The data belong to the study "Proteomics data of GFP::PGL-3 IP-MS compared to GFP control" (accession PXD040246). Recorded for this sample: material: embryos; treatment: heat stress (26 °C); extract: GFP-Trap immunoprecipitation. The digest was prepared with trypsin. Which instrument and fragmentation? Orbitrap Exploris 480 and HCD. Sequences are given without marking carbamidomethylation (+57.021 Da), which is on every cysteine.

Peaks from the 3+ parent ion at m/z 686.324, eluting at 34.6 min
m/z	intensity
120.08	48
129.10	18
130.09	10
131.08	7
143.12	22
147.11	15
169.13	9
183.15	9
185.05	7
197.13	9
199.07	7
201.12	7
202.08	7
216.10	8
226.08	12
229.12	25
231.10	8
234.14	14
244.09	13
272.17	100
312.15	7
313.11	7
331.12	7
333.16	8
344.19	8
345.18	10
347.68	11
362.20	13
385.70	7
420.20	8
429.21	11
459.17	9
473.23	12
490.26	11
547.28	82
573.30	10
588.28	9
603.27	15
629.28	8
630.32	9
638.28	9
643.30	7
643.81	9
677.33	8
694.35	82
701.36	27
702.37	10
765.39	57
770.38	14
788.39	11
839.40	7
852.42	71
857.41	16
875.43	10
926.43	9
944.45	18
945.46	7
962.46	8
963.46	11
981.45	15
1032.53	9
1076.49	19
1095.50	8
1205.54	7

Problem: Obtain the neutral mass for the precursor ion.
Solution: The m/z less the proton mass (1.00728), all multiplied by 3, is 2055.950 Da.

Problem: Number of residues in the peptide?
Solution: Number of residues: 21.

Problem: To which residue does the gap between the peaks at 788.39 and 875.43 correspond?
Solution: A residue mass of 87.03, that of serine (S), matches the observed gap of 87.04.

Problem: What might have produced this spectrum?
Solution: LPSAGFGASSSNESAFGQQSK - 0.98

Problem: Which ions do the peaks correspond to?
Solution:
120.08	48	immonium F
129.10	18	y1-H2O
130.09	10	y1-NH3
131.08	7	unknown
143.12	22	unknown
147.11	15	y1
169.13	9	unknown
183.15	9	a2
185.05	7	unknown
197.13	9	unknown
199.07	7	unknown
201.12	7	unknown
202.08	7	SN internal
216.10	8	QS internal
226.08	12	NE-H2O internal
229.12	25	unknown
231.10	8	unknown
234.14	14	y2
244.09	13	NE internal
272.17	100	unknown
312.15	7	unknown
313.11	7	SNE-H2O internal
331.12	7	SNE internal
333.16	8	FGQ internal
344.19	8	y3-H2O
345.18	10	y3-NH3
347.68	11	y6++
362.20	13	y3
385.70	7	unknown
420.20	8	unknown
429.21	11	unknown
459.17	9	unknown
473.23	12	y4-NH3
490.26	11	y4
547.28	82	y5
573.30	10	b6
588.28	9	unknown
603.27	15	unknown
629.28	8	unknown
630.32	9	b7
638.28	9	unknown
643.30	7	unknown
643.81	9	unknown
677.33	8	y6-NH3
694.35	82	y6
701.36	27	b8
702.37	10	unknown
765.39	57	y7
770.38	14	b9-H2O
788.39	11	b9
839.40	7	unknown
852.42	71	y8
857.41	16	b10-H2O
875.43	10	b10
926.43	9	unknown
944.45	18	b11-H2O
945.46	7	unknown
962.46	8	b11
963.46	11	y9-H2O
981.45	15	y9
1032.53	9	unknown
1076.49	19	b12
1095.50	8	y10
1205.54	7	b13

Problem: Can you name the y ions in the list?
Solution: y1, y2, y3, y4, y5, y6, y7, y8, y9 and y10.

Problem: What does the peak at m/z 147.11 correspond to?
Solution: Ion y1 is the peak at m/z 147.11: the last residue (K), charge 1+.

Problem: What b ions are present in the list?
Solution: b6, b7, b8, b9, b10, b11, b12 and b13.